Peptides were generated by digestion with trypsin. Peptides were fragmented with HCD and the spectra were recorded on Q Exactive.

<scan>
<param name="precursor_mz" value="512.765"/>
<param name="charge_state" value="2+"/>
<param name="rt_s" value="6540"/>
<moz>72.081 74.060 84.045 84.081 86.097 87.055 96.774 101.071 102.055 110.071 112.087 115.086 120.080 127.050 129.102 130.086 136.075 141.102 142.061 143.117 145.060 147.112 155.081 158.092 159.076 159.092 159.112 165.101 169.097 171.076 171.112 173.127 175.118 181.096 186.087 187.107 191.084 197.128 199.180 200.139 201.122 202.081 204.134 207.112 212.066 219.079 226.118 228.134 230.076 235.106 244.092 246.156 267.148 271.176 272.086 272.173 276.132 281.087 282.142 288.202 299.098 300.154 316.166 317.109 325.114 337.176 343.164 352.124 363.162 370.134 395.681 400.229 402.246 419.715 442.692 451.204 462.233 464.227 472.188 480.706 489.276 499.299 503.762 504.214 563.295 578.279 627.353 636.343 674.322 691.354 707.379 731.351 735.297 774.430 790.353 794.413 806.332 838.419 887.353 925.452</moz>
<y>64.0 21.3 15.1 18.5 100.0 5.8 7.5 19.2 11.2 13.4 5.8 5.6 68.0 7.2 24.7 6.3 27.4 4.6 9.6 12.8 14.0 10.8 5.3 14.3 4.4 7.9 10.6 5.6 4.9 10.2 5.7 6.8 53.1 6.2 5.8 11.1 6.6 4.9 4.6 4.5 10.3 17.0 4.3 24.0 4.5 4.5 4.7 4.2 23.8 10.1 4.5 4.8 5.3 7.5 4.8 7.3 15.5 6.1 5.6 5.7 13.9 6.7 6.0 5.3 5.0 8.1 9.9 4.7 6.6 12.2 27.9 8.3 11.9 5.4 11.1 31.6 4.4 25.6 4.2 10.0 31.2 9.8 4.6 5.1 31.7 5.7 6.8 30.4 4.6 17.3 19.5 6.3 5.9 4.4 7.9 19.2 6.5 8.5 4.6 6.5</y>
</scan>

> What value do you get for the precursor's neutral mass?
1023.515 Da, found by subtracting 1.00728 from the m/z and multiplying the difference by 2.

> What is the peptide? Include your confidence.
VSFQVAM[+15.9949]AR, probability 99%

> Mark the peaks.
72.081: imm V
84.045: imm Q-NH3
101.071: imm Q
112.087: imm R-NH3
120.080: imm F
158.092: y1-NH3
159.112: a2
169.097: b2-H2O
175.118: y1
187.107: b2
246.156: y2
316.166: b3-H2O
363.162: internal-SFQ
400.229: y4-CH4SO
419.715: y7(2+)
462.233: b4
464.227: y4
499.299: y5-CH4SO
503.762: prec-H2O(2+)
563.295: y5
627.353: y6-CH4SO
674.322: y6-NH3
691.354: y6
838.419: y7
925.452: y8

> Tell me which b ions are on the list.
b2 and b4.

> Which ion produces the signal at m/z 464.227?
m/z 464.227 is assigned as y4, that is, the last 4 residues (AMAR), charge 1+.

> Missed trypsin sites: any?
No, none.

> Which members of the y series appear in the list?
y1, y2, y4, y5, y6, y7 and y8.